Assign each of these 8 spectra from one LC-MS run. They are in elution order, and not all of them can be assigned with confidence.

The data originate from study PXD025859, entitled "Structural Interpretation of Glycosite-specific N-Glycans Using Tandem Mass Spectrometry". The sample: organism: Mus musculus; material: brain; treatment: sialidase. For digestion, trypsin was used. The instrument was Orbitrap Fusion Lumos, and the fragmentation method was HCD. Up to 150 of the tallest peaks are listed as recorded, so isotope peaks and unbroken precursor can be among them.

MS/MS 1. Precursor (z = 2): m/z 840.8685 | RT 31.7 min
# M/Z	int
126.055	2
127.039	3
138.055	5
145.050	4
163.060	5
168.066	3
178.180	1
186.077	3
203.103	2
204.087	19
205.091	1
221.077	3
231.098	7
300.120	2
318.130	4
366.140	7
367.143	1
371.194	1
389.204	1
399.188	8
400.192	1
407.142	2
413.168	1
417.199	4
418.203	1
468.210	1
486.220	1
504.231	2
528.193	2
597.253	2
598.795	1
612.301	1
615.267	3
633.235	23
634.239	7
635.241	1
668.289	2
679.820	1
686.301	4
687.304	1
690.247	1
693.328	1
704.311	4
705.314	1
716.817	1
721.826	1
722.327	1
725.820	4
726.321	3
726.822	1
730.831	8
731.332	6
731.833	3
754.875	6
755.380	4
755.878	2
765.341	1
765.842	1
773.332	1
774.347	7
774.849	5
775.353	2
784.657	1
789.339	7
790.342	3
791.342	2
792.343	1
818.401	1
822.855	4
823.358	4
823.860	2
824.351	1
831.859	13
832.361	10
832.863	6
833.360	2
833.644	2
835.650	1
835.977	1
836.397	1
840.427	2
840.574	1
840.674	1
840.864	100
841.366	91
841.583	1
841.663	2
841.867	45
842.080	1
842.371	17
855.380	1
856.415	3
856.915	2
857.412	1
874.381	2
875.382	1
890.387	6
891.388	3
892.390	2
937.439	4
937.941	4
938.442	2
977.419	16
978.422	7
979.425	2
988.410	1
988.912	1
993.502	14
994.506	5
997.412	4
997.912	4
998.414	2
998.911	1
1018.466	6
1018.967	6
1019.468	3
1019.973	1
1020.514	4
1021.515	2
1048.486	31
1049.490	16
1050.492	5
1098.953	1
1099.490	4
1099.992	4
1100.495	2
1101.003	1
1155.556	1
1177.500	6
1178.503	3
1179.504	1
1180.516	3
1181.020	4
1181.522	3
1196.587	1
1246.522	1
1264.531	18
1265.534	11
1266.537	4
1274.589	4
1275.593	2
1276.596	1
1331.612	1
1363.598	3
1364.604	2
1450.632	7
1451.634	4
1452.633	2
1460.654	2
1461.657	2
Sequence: TESVSEASTRPEGESD, 0.99
Precursor mass error: +6.1 ppm
Explained intensity: 74%
Peaks accounted for:
m/z 203.103: a2
m/z 221.077: y2
m/z 231.098: b2
m/z 300.120: b3-H2O
m/z 318.130: b3
m/z 389.204: a4
m/z 399.188: b4-H2O
m/z 400.192: b4-H2O isotope
m/z 407.142: y4
m/z 413.168: internal PEGE
m/z 417.199: b4
m/z 418.203: b4 isotope
m/z 486.220: b5-H2O
m/z 504.231: b5
m/z 615.267: b6-H2O
m/z 633.235: y6
m/z 634.239: y6 isotope
m/z 635.241: y6 2nd isotope
m/z 686.301: b7-H2O
m/z 687.304: b7-H2O isotope
m/z 704.311: b7
m/z 705.314: b7 isotope
m/z 716.817: y14-H2O^2
m/z 721.826: b14-H2O^2
m/z 722.327: b14-H2O^2 isotope
m/z 725.820: y14^2
m/z 726.321: y14^2 isotope
m/z 726.822: y14^2 2nd isotope
m/z 730.831: b14^2
m/z 731.332: b14^2 isotope
m/z 731.833: b14^2 2nd isotope
m/z 765.341: b15-H2O^2
m/z 765.842: b15-H2O^2 isotope
m/z 773.332: b8-H2O
m/z 774.347: b15^2
m/z 774.849: b15^2 isotope
m/z 775.353: b15^2 2nd isotope
m/z 789.339: y7
m/z 790.342: y7 isotope
m/z 791.342: y7 2nd isotope
m/z 792.343: y7 3rd isotope
m/z 831.859: parent-H2O^2
m/z 832.361: parent-H2O^2 isotope
m/z 832.863: parent-H2O^2 2nd isotope
m/z 833.360: parent-H2O^2 3rd isotope
m/z 840.864: parent^2
m/z 841.366: parent^2 isotope
m/z 841.867: parent^2 2nd isotope
m/z 842.371: parent^2 3rd isotope
m/z 874.381: b9-H2O
m/z 875.382: b9-H2O isotope
m/z 890.387: y8
m/z 891.388: y8 isotope
m/z 892.390: y8 2nd isotope
m/z 977.419: y9
m/z 978.422: y9 isotope
m/z 979.425: y9 2nd isotope
m/z 1048.486: b10
m/z 1049.490: b10 isotope
m/z 1050.492: b10 2nd isotope
m/z 1177.500: y11
m/z 1178.503: y11 isotope
m/z 1179.504: y11 2nd isotope
m/z 1246.522: y12-H2O
m/z 1264.531: y12
m/z 1265.534: y12 isotope
m/z 1266.537: y12 2nd isotope
m/z 1274.589: b12
m/z 1275.593: b12 isotope
m/z 1276.596: b12 2nd isotope
m/z 1331.612: b13
m/z 1363.598: y13
m/z 1364.604: y13 isotope
m/z 1450.632: y14
m/z 1451.634: y14 isotope
m/z 1452.633: y14 2nd isotope
m/z 1460.654: b14
m/z 1461.657: b14 isotope

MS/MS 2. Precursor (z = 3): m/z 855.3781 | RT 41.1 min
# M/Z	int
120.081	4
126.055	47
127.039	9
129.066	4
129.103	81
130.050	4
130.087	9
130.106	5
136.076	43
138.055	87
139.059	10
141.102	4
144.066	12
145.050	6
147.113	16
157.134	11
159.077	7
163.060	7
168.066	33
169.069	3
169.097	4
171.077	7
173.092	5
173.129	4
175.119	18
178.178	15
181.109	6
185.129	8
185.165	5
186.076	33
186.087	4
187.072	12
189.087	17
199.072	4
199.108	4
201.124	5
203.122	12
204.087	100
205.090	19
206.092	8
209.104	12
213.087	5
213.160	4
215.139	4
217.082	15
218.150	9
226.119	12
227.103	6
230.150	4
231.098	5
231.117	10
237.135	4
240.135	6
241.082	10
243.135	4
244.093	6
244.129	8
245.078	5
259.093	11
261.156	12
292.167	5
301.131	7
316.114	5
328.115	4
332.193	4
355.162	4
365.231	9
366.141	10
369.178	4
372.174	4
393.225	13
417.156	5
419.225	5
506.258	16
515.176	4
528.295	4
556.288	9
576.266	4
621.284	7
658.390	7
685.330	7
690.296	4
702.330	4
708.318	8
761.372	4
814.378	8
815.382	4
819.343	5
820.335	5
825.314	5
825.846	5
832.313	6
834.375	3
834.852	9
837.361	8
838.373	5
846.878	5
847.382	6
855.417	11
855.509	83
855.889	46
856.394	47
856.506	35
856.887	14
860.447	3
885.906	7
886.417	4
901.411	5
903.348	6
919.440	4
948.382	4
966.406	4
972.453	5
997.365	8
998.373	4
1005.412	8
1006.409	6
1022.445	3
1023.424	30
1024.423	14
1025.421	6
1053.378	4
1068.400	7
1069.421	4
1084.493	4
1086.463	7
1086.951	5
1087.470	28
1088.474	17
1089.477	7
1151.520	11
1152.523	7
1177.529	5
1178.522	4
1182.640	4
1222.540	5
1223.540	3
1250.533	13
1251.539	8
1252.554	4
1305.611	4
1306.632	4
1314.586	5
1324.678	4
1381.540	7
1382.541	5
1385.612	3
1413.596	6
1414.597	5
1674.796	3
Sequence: AIAHYEQ[Deamidated]SADYYKGEESN[Deamidated]SSANK, 0.98
Precursor mass error: +5.4 ppm
Explained intensity: 32%
Peaks accounted for:
m/z 129.103: y1-H2O
m/z 130.087: y1-NH3
m/z 130.106: y1-H2O isotope
m/z 136.076: immonium Y
m/z 147.113: y1
m/z 157.134: a2
m/z 185.129: b2
m/z 244.129: y2-NH3
m/z 261.156: y2
m/z 316.114: internal GEE
m/z 332.193: y3
m/z 365.231: a4
m/z 393.225: b4
m/z 419.225: y4
m/z 506.258: y5
m/z 528.295: a5
m/z 556.288: b5
m/z 576.266: y11^2
m/z 621.284: y6
m/z 685.330: b6
m/z 708.318: y7
m/z 814.378: b7
m/z 815.382: b7 isotope
m/z 819.343: y8-H2O
m/z 820.335: y8-NH3
m/z 837.361: y8
m/z 901.411: b8
m/z 966.406: y9
m/z 972.453: b9
m/z 1005.412: y10-H2O
m/z 1006.409: y10-H2O isotope
m/z 1023.424: y10
m/z 1024.423: y10 isotope
m/z 1025.421: y10 2nd isotope
m/z 1087.470: b10
m/z 1088.474: b10 isotope
m/z 1089.477: b10 2nd isotope
m/z 1151.520: y11
m/z 1152.523: y11 isotope
m/z 1222.540: a11
m/z 1223.540: a11 isotope
m/z 1250.533: b11
m/z 1251.539: b11 isotope
m/z 1314.586: y12
m/z 1385.612: a12
m/z 1413.596: b12
m/z 1414.597: b12 isotope

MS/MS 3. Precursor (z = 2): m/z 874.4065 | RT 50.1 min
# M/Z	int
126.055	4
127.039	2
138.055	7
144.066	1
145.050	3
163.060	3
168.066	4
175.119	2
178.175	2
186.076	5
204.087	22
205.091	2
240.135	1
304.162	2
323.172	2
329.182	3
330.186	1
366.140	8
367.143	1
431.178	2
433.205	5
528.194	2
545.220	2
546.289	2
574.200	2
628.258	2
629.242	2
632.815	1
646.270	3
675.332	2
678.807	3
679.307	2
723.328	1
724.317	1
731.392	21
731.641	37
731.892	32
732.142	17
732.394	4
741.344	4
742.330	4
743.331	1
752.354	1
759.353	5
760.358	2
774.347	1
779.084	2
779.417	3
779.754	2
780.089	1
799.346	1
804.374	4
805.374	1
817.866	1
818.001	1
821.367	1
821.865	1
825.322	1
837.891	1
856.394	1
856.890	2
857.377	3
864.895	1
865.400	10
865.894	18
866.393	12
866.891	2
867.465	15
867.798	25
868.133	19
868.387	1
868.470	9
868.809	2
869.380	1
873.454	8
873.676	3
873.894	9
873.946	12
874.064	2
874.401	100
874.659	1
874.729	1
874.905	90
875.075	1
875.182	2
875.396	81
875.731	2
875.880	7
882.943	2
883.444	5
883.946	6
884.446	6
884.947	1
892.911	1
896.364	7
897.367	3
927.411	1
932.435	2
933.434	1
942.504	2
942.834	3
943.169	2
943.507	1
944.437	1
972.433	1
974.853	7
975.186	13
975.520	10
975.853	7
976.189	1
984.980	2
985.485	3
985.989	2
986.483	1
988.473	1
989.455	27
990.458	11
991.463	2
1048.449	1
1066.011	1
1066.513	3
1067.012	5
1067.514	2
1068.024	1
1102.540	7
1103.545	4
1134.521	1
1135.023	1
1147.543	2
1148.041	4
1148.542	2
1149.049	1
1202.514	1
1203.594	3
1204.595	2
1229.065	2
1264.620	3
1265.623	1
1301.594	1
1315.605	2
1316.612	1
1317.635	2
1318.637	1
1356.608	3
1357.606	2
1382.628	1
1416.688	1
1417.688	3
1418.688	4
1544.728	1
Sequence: LSDDNTIGQEEIQ[Deamidated]Q[Deamidated]R, 0.99
Precursor mass error: +4.4 ppm
Explained intensity: 39%
Peaks accounted for:
m/z 175.119: y1
m/z 304.162: y2
m/z 329.182: internal NTI
m/z 330.186: internal NTI isotope
m/z 431.178: b4
m/z 433.205: y3
m/z 528.194: b5-NH3
m/z 545.220: b5
m/z 546.289: y4
m/z 628.258: b6-H2O
m/z 629.242: b6-NH3
m/z 646.270: b6
m/z 675.332: y5
m/z 741.344: b7-H2O
m/z 742.330: b7-NH3
m/z 743.331: b7-NH3 isotope
m/z 759.353: b7
m/z 760.358: b7 isotope
m/z 774.347: y13^2
m/z 799.346: b8-NH3
m/z 804.374: y6
m/z 805.374: y6 isotope
m/z 817.866: y14^2
m/z 865.400: parent-H2O^2
m/z 865.894: parent-NH3^2
m/z 866.393: parent-NH3^2 isotope
m/z 866.891: parent-NH3^2 2nd isotope
m/z 874.401: parent^2
m/z 874.905: parent^2 isotope
m/z 927.411: b9-NH3
m/z 932.435: y7
m/z 933.434: y7 isotope
m/z 944.437: b9
m/z 972.433: y8-NH3
m/z 989.455: y8
m/z 990.458: y8 isotope
m/z 991.463: y8 2nd isotope
m/z 1102.540: y9
m/z 1103.545: y9 isotope
m/z 1202.514: b11
m/z 1203.594: y10
m/z 1204.595: y10 isotope
m/z 1315.605: b12
m/z 1316.612: b12 isotope
m/z 1317.635: y11
m/z 1318.637: y11 isotope

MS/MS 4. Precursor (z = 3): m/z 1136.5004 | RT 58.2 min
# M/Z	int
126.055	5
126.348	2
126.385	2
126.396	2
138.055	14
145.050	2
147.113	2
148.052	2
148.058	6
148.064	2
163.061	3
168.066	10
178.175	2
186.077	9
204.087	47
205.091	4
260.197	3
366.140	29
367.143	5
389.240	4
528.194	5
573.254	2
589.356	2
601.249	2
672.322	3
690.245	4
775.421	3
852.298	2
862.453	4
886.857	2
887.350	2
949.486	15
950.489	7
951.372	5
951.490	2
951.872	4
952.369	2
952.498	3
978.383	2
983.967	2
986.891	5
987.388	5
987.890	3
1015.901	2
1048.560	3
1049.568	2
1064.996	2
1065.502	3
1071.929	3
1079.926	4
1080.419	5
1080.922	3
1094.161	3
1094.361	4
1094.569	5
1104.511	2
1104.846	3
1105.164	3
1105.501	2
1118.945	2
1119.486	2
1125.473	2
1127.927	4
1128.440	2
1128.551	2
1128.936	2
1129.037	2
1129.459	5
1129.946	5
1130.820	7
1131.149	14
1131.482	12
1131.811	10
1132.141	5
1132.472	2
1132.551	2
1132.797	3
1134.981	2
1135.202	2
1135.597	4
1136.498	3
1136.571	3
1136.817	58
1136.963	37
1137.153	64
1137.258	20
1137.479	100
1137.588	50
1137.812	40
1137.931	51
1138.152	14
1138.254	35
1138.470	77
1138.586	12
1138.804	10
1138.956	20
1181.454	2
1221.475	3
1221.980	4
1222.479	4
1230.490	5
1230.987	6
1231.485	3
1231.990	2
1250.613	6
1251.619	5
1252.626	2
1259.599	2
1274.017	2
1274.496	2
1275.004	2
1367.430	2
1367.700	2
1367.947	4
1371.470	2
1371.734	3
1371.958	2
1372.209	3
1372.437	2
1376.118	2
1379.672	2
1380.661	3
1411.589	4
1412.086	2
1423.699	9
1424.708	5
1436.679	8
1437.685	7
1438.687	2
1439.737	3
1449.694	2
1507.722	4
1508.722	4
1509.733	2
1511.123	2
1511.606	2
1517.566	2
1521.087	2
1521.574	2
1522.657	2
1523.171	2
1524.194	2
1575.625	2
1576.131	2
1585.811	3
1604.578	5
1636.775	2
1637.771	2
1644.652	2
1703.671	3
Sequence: GQDNQDSSHQESSLQ[Deamidated]QEAGEDSVSSGETVELK via the M+1 peak, 0.45 / GQDNQDSSHQ[Deamidated]ESSLQQEAGEDSVSSGETVELK via the M+1 peak, 0.40
Peaks accounted for (top candidate):
m/z 147.113: y1
m/z 260.197: y2
m/z 389.240: y3
m/z 589.356: y5
m/z 775.421: y7
m/z 862.453: y8
m/z 949.486: y9
m/z 950.489: y9 isotope
m/z 951.490: y9 2nd isotope
m/z 1048.560: y10
m/z 1049.568: y10 isotope
m/z 1127.927: b21-NH3^2
m/z 1250.613: y12
m/z 1251.619: y12 isotope
m/z 1252.626: y12 2nd isotope
m/z 1436.679: y14
m/z 1437.685: y14 isotope
m/z 1438.687: y14 2nd isotope
m/z 1507.722: y15
m/z 1508.722: y15 isotope
m/z 1509.733: y15 2nd isotope

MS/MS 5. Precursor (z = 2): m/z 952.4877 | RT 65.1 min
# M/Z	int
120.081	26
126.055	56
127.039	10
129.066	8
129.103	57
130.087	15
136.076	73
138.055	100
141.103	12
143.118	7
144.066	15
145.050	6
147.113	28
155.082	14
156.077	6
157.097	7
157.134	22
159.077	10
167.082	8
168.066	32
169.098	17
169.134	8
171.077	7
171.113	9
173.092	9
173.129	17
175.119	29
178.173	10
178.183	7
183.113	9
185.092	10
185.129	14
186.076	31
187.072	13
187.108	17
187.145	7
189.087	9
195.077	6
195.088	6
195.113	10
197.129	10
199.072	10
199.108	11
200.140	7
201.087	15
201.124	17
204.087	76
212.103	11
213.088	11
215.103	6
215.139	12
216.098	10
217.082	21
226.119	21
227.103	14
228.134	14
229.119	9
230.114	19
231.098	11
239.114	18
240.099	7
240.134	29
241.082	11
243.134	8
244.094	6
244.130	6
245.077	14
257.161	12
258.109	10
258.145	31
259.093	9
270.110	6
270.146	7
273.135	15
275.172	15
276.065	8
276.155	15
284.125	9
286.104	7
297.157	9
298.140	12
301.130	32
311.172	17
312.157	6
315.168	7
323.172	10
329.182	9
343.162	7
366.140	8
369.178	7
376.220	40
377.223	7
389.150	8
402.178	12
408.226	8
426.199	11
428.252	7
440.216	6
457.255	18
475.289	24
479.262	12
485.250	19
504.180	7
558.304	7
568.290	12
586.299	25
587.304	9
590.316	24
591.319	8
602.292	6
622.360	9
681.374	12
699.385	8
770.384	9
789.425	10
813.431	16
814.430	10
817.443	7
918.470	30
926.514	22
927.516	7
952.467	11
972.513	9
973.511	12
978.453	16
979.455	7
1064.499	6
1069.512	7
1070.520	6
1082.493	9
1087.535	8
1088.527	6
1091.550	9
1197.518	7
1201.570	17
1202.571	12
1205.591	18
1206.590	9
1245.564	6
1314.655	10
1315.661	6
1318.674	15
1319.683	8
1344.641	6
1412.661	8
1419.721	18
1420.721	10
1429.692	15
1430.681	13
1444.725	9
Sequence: AIYHTLNLC[Carbamidomethyl]N[Deamidated]IDVTQK, 0.99
Precursor mass error: +5.2 ppm
Explained intensity: 37%
Peaks accounted for:
m/z 129.103: y1-H2O
m/z 130.087: y1-NH3
m/z 136.076: immonium Y
m/z 147.113: y1
m/z 157.134: a2
m/z 185.129: b2
m/z 257.161: y2-H2O
m/z 258.145: y2-NH3
m/z 275.172: y2
m/z 311.172: internal TLN-H2O
m/z 329.182: internal TLN
m/z 376.220: y3
m/z 377.223: y3 isotope
m/z 389.150: internal LC[Carbamidomethyl]N[Deamidated]
m/z 402.178: internal YHT
m/z 457.255: a4
m/z 475.289: y4
m/z 485.250: b4
m/z 504.180: internal C[Carbamidomethyl]N[Deamidated]ID
m/z 558.304: a5
m/z 568.290: b5-H2O
m/z 586.299: b5
m/z 587.304: b5 isotope
m/z 590.316: y5
m/z 591.319: y5 isotope
m/z 681.374: b6-H2O
m/z 699.385: b6
m/z 770.384: y13-NH3^2
m/z 813.431: b7
m/z 814.430: b7 isotope
m/z 926.514: b8
m/z 927.516: b8 isotope
m/z 978.453: y8
m/z 979.455: y8 isotope
m/z 1069.512: b9-NH3
m/z 1070.520: b9-NH3 isotope
m/z 1091.550: y9
m/z 1201.570: b10
m/z 1202.571: b10 isotope
m/z 1205.591: y10
m/z 1206.590: y10 isotope
m/z 1314.655: b11
m/z 1315.661: b11 isotope
m/z 1318.674: y11
m/z 1319.683: y11 isotope
m/z 1412.661: b12-NH3
m/z 1419.721: y12
m/z 1420.721: y12 isotope
m/z 1429.692: b12

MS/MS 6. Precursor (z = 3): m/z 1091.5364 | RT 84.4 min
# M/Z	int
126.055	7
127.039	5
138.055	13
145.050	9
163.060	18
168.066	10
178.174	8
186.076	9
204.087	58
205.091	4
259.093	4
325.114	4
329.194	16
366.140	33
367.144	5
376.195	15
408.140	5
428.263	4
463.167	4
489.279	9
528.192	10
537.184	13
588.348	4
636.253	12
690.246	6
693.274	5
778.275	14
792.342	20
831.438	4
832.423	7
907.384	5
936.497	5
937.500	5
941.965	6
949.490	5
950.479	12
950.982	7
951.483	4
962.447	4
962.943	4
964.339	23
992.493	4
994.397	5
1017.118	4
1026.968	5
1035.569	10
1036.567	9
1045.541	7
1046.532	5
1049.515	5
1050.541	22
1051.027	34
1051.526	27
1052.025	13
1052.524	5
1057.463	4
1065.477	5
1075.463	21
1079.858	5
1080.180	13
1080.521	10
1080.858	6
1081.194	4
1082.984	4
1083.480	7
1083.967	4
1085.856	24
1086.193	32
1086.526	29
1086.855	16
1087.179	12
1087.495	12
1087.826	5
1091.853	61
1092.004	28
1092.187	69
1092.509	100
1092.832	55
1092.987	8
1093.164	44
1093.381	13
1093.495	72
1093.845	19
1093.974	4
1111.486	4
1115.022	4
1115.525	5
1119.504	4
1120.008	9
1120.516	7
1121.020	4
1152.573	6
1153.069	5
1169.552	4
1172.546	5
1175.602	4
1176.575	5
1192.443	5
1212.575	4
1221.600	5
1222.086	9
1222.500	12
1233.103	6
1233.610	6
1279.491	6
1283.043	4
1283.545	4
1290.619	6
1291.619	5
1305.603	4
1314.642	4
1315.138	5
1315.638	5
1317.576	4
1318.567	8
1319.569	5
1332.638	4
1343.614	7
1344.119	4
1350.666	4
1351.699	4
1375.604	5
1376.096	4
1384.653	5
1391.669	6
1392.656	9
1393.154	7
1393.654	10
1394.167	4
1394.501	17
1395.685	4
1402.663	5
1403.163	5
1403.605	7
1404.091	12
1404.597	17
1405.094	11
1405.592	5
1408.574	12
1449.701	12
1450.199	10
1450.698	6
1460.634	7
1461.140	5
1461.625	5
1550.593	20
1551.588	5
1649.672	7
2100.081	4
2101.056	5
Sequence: LNDHFPLVVWQTGSGTQTNMNVN[Deamidated]EVISNR via the M+1 peak, 0.60 / LNDHFPLVVWQTGSGTQ[Deamidated]TNMNVN[Deamidated]EVISNR, 0.10 / LNDHFPLVVWQTGSGTQ[Deamidated]TNMN[Deamidated]VNEVISNR, 0.05 / LNDHFPLVVWQ[Deamidated]TGSGTQTNMNVN[Deamidated]EVISNR, 0.05
Peaks accounted for (top candidate):
m/z 376.195: y3
m/z 489.279: y4
m/z 588.348: y5
m/z 832.423: y7
m/z 936.497: b8
m/z 937.500: b8 isotope
m/z 1035.569: b9
m/z 1036.567: b9 isotope
m/z 1045.541: y9
m/z 1176.575: y10
m/z 1290.619: y11
m/z 1291.619: y11 isotope
m/z 1314.642: y24-NH3^2
m/z 1315.138: y24-NH3^2 isotope
m/z 1315.638: y24-NH3^2 2nd isotope
m/z 1391.669: y12

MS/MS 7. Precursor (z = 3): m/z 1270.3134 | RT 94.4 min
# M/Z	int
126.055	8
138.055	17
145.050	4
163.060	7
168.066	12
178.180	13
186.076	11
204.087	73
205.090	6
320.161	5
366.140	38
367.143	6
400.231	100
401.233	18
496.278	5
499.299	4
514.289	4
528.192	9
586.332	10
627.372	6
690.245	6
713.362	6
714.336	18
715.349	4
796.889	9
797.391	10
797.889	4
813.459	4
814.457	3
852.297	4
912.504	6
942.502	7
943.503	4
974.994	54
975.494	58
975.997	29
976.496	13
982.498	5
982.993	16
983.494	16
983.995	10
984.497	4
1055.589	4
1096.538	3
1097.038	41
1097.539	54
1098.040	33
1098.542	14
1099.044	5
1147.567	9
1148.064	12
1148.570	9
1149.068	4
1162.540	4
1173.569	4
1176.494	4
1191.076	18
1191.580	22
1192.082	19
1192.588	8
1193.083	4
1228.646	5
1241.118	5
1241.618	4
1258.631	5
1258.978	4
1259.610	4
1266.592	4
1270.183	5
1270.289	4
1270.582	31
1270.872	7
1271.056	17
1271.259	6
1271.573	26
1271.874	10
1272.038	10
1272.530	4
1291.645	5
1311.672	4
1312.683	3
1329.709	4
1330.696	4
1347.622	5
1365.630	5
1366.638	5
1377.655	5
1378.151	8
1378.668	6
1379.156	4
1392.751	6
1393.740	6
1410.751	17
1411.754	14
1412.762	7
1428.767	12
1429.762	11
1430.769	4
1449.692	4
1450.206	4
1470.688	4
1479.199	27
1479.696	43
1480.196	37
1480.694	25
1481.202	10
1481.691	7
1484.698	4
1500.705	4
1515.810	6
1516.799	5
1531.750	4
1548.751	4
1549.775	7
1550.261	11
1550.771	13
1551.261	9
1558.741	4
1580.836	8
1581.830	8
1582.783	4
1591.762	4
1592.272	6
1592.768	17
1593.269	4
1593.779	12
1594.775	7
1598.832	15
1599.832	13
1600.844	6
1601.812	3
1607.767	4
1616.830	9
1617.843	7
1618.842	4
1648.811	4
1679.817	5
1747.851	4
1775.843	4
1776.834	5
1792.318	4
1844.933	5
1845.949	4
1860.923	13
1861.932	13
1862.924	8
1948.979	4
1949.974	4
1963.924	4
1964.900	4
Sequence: EALSIIGDINTTTVSTPM[Oxidation]PPPVDDSWLQ[Deamidated]VQSVPAGR, 0.95
Precursor mass error: +8.1 ppm
Explained intensity: 49%
Peaks accounted for:
m/z 400.231: y4
m/z 401.233: y4 isotope
m/z 496.278: b5-H2O
m/z 499.299: y5
m/z 514.289: b5
m/z 586.332: y6
m/z 627.372: b6
m/z 713.362: y13-H2O^2
m/z 813.459: y8
m/z 814.457: y8 isotope
m/z 912.504: b9
m/z 942.502: y9
m/z 943.503: y9 isotope
m/z 974.994: y18^2
m/z 975.494: y18^2 isotope
m/z 975.997: y18^2 2nd isotope
m/z 976.496: y18^2 3rd isotope
m/z 1055.589: y10
m/z 1097.038: y20^2
m/z 1097.539: y20^2 isotope
m/z 1098.040: y20^2 2nd isotope
m/z 1098.542: y20^2 3rd isotope
m/z 1147.567: y21^2
m/z 1148.064: y21^2 isotope
m/z 1148.570: y21^2 2nd isotope
m/z 1149.068: y21^2 3rd isotope
m/z 1191.076: y22^2
m/z 1191.580: y22^2 isotope
m/z 1192.082: y22^2 2nd isotope
m/z 1192.588: y22^2 3rd isotope
m/z 1228.646: b12
m/z 1311.672: b13-H2O
m/z 1312.683: b13-H2O isotope
m/z 1329.709: b13
m/z 1410.751: b14-H2O
m/z 1411.754: b14-H2O isotope
m/z 1412.762: b14-H2O 2nd isotope
m/z 1428.767: b14
m/z 1429.762: b14 isotope
m/z 1430.769: b14 2nd isotope
m/z 1515.810: b15
m/z 1558.741: y14
m/z 1582.783: y30-H2O^2
m/z 1591.762: y30^2
m/z 1592.272: y30^2 isotope
m/z 1592.768: y30^2 2nd isotope
m/z 1593.269: y30^2 3rd isotope
m/z 1598.832: b16-H2O
m/z 1599.832: b16-H2O isotope
m/z 1600.844: b16-H2O 2nd isotope
m/z 1616.830: b16
m/z 1617.843: b16 isotope
m/z 1618.842: b16 2nd isotope
m/z 1860.923: b18
m/z 1861.932: b18 isotope
m/z 1862.924: b18 2nd isotope
m/z 1948.979: y18
m/z 1949.974: y18 isotope

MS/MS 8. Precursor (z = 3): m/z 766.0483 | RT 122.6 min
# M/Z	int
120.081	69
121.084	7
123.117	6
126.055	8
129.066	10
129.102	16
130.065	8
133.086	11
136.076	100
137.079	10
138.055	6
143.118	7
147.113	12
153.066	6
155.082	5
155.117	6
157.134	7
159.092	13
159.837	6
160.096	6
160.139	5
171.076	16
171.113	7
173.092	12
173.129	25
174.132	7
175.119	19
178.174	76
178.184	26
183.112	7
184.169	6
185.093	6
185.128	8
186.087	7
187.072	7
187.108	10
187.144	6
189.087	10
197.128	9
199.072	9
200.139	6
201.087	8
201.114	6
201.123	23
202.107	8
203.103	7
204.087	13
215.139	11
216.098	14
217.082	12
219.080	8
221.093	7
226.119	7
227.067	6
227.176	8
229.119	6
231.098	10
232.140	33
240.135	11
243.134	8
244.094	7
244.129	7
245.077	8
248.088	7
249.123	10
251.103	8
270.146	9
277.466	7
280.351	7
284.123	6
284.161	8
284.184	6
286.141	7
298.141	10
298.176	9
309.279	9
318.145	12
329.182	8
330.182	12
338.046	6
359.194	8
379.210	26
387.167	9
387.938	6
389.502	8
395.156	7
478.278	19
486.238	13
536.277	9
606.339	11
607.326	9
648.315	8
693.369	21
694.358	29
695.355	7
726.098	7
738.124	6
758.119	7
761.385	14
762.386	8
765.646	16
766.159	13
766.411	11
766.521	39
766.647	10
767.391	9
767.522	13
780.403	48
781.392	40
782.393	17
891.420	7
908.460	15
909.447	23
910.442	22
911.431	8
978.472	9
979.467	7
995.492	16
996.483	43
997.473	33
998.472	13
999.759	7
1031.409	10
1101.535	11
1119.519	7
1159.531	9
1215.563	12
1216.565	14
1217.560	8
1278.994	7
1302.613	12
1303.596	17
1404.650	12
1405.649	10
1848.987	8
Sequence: LSFTSVGSITSGYSQ[Deamidated]SSQVFGR, 0.85 / LSFTSVGSITSGYSQSSQ[Deamidated]VFGR, 0.05
Precursor mass error: +9.2 ppm
Explained intensity: 36%
Peaks accounted for (top candidate):
m/z 120.081: immonium F
m/z 121.084: immonium F isotope
m/z 136.076: immonium Y
m/z 137.079: immonium Y isotope
m/z 173.129: a2
m/z 174.132: a2 isotope
m/z 175.119: y1
m/z 183.112: b2-H2O
m/z 201.123: b2
m/z 226.119: internal SVG-H2O
m/z 232.140: y2
m/z 244.129: internal SVG
m/z 330.182: b3-H2O
m/z 359.194: internal GSIT
m/z 379.210: y3
m/z 395.156: internal SGYS
m/z 478.278: y4
m/z 536.277: b5
m/z 606.339: y5
m/z 693.369: y6
m/z 761.385: b8-H2O
m/z 762.386: b8-H2O isotope
m/z 780.403: y7
m/z 909.447: y8
m/z 978.472: y9-H2O
m/z 996.483: y9
m/z 1159.531: y10
m/z 1216.565: y11
m/z 1217.560: y11 isotope
m/z 1303.596: y12
m/z 1404.650: y13
m/z 1405.649: y13 isotope